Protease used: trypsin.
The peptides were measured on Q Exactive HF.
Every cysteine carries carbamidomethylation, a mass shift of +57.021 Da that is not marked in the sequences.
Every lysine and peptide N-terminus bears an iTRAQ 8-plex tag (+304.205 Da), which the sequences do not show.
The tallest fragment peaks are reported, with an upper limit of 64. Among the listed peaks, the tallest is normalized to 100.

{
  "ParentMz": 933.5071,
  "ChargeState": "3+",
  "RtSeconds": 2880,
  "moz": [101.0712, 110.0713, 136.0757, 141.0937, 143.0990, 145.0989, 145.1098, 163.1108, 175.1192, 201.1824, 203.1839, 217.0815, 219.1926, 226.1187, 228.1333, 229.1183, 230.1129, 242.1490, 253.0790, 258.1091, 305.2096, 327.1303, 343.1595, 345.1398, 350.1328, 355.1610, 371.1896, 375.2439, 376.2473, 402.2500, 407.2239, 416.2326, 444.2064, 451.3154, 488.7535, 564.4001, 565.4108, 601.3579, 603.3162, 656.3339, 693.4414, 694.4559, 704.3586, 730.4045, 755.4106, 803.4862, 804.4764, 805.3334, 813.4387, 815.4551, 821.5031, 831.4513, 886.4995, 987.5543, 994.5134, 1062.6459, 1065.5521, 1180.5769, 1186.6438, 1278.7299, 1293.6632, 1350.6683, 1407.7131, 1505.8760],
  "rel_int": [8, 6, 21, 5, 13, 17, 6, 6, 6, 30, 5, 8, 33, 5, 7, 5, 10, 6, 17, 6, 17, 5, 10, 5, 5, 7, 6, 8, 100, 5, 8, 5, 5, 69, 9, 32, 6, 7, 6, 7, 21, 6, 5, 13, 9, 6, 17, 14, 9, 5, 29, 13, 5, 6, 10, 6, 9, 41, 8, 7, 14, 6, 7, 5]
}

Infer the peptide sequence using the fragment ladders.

Precursor record: m/z 933.5071 | charge 3+ | neutral mass 2797.499 Da.

y ions, from the C-terminus, starting at water plus a proton (19.018):
y1 451.3154: +432.2976 = K(+304.21)
y2 564.4001: +113.0847 = L/I
y3 693.4414: +129.0413 = E
y4 821.5031: +128.0617 = Q
y6 1062.6459: +241.1428 = a mass that would fit L/I + Q
y8 1278.7299: +216.0840 = a mass that would fit D + T, or E + S
y? 1505.8760: +227.1461 = a mass that would fit A + R, or L/I + N, or Q + V
MH+ minus the last y ion: 1292.63 = an unassigned stretch

The b-ion series, read from the N-terminus, with a start of 1.007 (one proton):
b1 376.2473: +375.2400 = A with the terminal +304.21
b3 601.3579: +225.1106 = a mass that would fit P + Q
b4 730.4045: +129.0466 = E
b5 831.4513: +101.0468 = T
b6 994.5134: +163.0621 = Y
b7 1065.5521: +71.0387 = A
b8 1180.5769: +115.0248 = D
b9 1293.6632: +113.0863 = L/I
b10 1350.6683: +57.0051 = G

The complement of y 1278.7299 lies 170.12 from b 1350.6683: a mass that would fit A + V, or G + L/I

Combined: A[225.1106]ETYADLG[170.12][216.0840][241.1428]QELK. These steps give only the mass of each gap. I and L are not distinguished.

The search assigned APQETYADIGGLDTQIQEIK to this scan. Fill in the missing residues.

PQ weighs 225.111, for the gap of 225.1106.
GL weighs 170.106, for the gap of 170.12.
DT weighs 216.075, for the gap of 216.0840.
QI weighs 241.143, for the gap of 241.1428.
Total: 2797.496 Da calculated, 2797.499 Da from the precursor.

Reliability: 99%
Assignments:
101.0712,Imm-Q
136.0757,Imm-Y
217.0815,DT internal
226.1187,PQ internal
228.1333,IGG internal
229.1183,DI internal
230.1129,TQ internal
242.1490,QI internal
258.1091,QE internal
327.1303,DTQ-18 internal
343.1595,DIGG internal
345.1398,DTQ internal
350.1328,YAD internal
355.1610,PQE internal
371.1896,IQE internal
376.2473,b1
402.2500,y4-18(2+)
451.3154,y1
564.4001,y2
601.3579,b3
693.4414,y3
730.4045,b4
803.4862,y4-18
804.4764,y4-17
813.4387,b5-18
821.5031,y4
831.4513,b5
994.5134,b6
1062.6459,y6
1065.5521,b7
1180.5769,b8
1278.7299,y8
1293.6632,b9
1350.6683,b10
1407.7131,b11
1505.8760,y11